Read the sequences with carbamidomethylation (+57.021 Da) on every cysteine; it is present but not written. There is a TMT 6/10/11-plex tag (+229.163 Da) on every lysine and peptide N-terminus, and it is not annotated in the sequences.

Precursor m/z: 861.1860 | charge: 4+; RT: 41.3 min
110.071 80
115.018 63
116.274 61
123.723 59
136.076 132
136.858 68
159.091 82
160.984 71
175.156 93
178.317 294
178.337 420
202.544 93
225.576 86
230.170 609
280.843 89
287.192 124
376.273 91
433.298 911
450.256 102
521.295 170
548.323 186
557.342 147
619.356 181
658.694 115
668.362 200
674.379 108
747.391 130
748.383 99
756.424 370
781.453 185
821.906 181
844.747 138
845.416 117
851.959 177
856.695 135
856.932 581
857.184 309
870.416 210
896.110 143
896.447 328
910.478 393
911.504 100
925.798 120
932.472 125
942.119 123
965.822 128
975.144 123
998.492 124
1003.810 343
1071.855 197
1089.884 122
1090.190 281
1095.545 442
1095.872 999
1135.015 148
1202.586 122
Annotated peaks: 376.273 [y1], 433.298 [y2], 548.323 [y3], 619.356 [y4], 756.424 [y5], 557.342 [y6(2+)], 851.959 [y11(2+)], 658.694 [y13(3+)], 747.391 [y15(3+)], 844.747 [y17(3+)], 287.192 [b1], 450.256 [b2], 521.295 [b3], 668.362 [b4], 781.453 [b5], 910.478 [b6], 1202.586 [b8], 870.416 [b12(2+)], 896.110 [b18(3+)], 1003.810 [b21(3+)], 856.695 [precursor-18(4+)], 856.932 [precursor-17(4+)], 110.071 [imm(H)], 136.076 [imm(Y)], 230.170 [intact tag], 857.184 [precursor-17(4+) isotope], 896.447 [b18(3+) isotope]
Ranking:
#1 GYAFIEYEHERDMHSAYKHADGK	99%
Precursor error: -0.9 ppm; Intensity explained: 57%; Bonds covered: 15 of 22; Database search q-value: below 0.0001; Source protein: U1 small nuclear ribonucleoprotein 70 kDa (SNRNP70, P08621); Position in protein: 145-167; Species: Homo sapiens; Observed mass: 3440.715 Da; Order not shown by the fragments: Y7-E8, H9-E10, R11-D12, M13-Y17

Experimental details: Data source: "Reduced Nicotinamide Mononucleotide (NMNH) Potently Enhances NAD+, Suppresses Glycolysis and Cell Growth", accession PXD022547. The material is from Homo sapiens. Enzyme used for proteolysis: trypsin. MS instrument: Orbitrap Fusion Lumos | fragmentation: HCD.